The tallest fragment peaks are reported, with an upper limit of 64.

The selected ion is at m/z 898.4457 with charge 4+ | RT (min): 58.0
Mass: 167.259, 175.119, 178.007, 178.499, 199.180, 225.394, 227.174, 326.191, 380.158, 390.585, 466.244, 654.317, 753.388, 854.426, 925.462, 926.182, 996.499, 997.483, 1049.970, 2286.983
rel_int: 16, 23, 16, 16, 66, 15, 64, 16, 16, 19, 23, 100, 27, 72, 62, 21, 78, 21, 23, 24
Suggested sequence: IILEDENDAM[+15.9949]ADADRLAGPAAAELLAATVSTGFSR
Posterior probability: 0.60
Annotation: 175.12 = y1; 466.24 = y4; 654.32 = y6; 753.39 = y7; 854.43 = y8; 925.46 = y9; 996.50 = y10; 227.17 = b2; 199.18 = a2

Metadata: Derived from Homo sapiens. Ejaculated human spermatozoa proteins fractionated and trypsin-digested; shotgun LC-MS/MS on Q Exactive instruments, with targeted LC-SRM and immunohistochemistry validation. Sample details: material: ejaculated spermatozoa. The sample was digested using trypsin. The technique used to fragment the peptides was HCD.